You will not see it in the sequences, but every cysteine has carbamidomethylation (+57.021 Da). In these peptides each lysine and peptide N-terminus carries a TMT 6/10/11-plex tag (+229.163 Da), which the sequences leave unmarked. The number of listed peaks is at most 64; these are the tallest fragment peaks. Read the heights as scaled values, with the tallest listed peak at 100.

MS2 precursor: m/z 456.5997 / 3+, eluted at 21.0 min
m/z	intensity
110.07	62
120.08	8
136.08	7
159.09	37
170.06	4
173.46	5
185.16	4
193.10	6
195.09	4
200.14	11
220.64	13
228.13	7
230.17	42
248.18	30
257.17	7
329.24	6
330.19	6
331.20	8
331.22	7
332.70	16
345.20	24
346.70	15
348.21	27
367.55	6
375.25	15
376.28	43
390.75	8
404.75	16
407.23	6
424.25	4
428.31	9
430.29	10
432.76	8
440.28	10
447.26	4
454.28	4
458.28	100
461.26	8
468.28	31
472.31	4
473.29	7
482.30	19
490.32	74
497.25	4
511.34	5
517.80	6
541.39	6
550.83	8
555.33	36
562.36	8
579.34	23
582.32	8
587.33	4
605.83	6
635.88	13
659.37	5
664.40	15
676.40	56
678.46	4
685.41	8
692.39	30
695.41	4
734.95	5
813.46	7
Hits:
- DLPHWNK (prob. 0.99)
Modified residues: only the fixed ones; Elemental formula: C58[13C]8H100N14[15N]2O15; Bond coverage: 6 of 6; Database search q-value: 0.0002; Source protein: Ribonucleoside-diphosphate reductase subunit M2 B (RRM2B, Q7LG56); Precursor neutral mass: 1366.777 Da
Peaks accounted for:
  110.07 imm H
  159.09 imm W
  230.17 intact tag
  330.19 y3-NH3++
  345.20 b1+
  346.70 b4++
  348.21 internal LPH
  376.28 y1+
  407.23 y4++
  430.29 a2+
  458.28 b2+
  472.31 y2-H2O+
  473.29 y2-NH3+
  490.32 y2+
  555.33 b3+
  659.37 y3-NH3+
  664.40 a4+
  676.40 y3+
  692.39 b4+
  813.46 y4+

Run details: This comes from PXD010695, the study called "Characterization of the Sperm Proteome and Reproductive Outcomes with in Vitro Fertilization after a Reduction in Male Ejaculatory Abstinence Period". Taxon: Homo sapiens. Sperm proteins digested with trypsin; label-free LC-MS/MS proteomics and analysis of lysine modifications (trimethyl, butyryl, propionyl, malonyl). Sample details: material: sperm from semen; clinical group: normal. Digestion was done with trypsin. Acquisition details: instrument Orbitrap Fusion, fragmentation HCD.